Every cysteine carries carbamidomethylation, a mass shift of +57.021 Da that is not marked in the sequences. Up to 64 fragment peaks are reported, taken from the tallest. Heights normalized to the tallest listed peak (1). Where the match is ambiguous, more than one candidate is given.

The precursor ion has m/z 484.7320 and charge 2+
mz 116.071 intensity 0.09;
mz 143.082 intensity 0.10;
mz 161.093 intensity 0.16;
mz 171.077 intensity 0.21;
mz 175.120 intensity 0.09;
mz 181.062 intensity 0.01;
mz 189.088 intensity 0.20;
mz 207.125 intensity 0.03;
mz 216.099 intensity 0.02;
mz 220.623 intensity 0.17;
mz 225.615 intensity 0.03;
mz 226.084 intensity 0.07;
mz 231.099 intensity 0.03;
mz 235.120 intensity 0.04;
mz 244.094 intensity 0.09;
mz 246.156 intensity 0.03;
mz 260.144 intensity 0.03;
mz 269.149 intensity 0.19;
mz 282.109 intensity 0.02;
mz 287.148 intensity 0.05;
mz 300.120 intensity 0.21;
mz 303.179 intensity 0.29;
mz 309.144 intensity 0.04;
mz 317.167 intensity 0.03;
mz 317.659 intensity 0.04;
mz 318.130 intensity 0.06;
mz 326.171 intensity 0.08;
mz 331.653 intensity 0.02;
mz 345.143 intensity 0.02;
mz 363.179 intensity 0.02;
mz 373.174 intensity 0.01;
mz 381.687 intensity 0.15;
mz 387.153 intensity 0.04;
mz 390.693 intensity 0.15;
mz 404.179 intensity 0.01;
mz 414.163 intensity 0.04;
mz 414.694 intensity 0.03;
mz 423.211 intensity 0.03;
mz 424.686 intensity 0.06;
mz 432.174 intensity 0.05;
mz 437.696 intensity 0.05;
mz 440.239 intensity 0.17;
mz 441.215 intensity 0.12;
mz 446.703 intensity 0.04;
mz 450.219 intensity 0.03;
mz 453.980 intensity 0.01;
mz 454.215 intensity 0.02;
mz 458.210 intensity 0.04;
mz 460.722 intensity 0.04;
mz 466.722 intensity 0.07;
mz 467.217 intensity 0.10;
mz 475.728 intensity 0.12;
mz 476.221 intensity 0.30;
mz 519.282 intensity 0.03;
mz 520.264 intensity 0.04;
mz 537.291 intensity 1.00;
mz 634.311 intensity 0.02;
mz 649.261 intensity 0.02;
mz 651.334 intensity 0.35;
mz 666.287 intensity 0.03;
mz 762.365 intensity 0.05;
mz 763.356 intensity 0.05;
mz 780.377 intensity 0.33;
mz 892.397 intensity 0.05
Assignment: STENPHGAR (prob. 0.99)
Mods: none
Calculated mass: 967.4472 Da
Precursor mass error: +2.4 ppm
Matched intensity: 83%
Cleavages seen: 8 of 8
From protein: Tetratricopeptide repeat protein 4 (TTC4, O95801)
Location: 257-265
Organism: Homo sapiens
Neutral mass: 967.449 Da
Stretches of unproven order: none
Ions assigned:
mz 116.071 intensity 0.09 <unassigned>;
mz 143.082 intensity 0.10 <unassigned>;
mz 161.093 intensity 0.16 <a2>;
mz 171.077 intensity 0.21 <b2-18>;
mz 175.120 intensity 0.09 <y1>;
mz 181.062 intensity 0.01 <unassigned>;
mz 189.088 intensity 0.20 <b2>;
mz 207.125 intensity 0.03 <internal PH-28>;
mz 216.099 intensity 0.02 <internal EN-28>;
mz 220.623 intensity 0.17 <y4^2+>;
mz 225.615 intensity 0.03 <unassigned>;
mz 226.084 intensity 0.07 <internal EN-18>;
mz 231.099 intensity 0.03 <internal TE>;
mz 235.120 intensity 0.04 <internal PH>;
mz 244.094 intensity 0.09 <internal EN>;
mz 246.156 intensity 0.03 <y2>;
mz 260.144 intensity 0.03 <unassigned>;
mz 269.149 intensity 0.19 <y5^2+>;
mz 282.109 intensity 0.02 <unassigned>;
mz 287.148 intensity 0.05 <unassigned>;
mz 300.120 intensity 0.21 <b3-18>;
mz 303.179 intensity 0.29 <y3>;
mz 309.144 intensity 0.04 <unassigned>;
mz 317.167 intensity 0.03 <unassigned>;
mz 317.659 intensity 0.04 <y6-17^2+>;
mz 318.130 intensity 0.06 <b3>;
mz 326.171 intensity 0.08 <y6^2+>;
mz 331.653 intensity 0.02 <unassigned>;
mz 345.143 intensity 0.02 <internal TEN>;
mz 363.179 intensity 0.02 <internal PHGA>;
mz 373.174 intensity 0.01 <unassigned>;
mz 381.687 intensity 0.15 <y7-18^2+>;
mz 387.153 intensity 0.04 <unassigned>;
mz 390.693 intensity 0.15 <y7^2+>;
mz 404.179 intensity 0.01 <a4>;
mz 414.163 intensity 0.04 <b4-18>;
mz 414.694 intensity 0.03 <unassigned>;
mz 423.211 intensity 0.03 <y4-17>;
mz 424.686 intensity 0.06 <unassigned>;
mz 432.174 intensity 0.05 <b4>;
mz 437.696 intensity 0.05 <unassigned>;
mz 440.239 intensity 0.17 <y4>;
mz 441.215 intensity 0.12 <y8^2+>;
mz 446.703 intensity 0.04 <unassigned>;
mz 450.219 intensity 0.03 <unassigned>;
mz 453.980 intensity 0.01 <unassigned>;
mz 454.215 intensity 0.02 <unassigned>;
mz 458.210 intensity 0.04 <unassigned>;
mz 460.722 intensity 0.04 <unassigned>;
mz 466.722 intensity 0.07 <unassigned>;
mz 467.217 intensity 0.10 <unassigned>;
mz 475.728 intensity 0.12 <precursor-18^2+>;
mz 476.221 intensity 0.30 <precursor-17^2+>;
mz 519.282 intensity 0.03 <unassigned>;
mz 520.264 intensity 0.04 <y5-17>;
mz 537.291 intensity 1.00 <y5>;
mz 634.311 intensity 0.02 <y6-17>;
mz 649.261 intensity 0.02 <b6-17>;
mz 651.334 intensity 0.35 <y6>;
mz 666.287 intensity 0.03 <b6>;
mz 762.365 intensity 0.05 <y7-18>;
mz 763.356 intensity 0.05 <y7-17>;
mz 780.377 intensity 0.33 <y7>;
mz 892.397 intensity 0.05 <unassigned>

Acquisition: Biological source: Homo sapiens. Fragmentation method: HCD.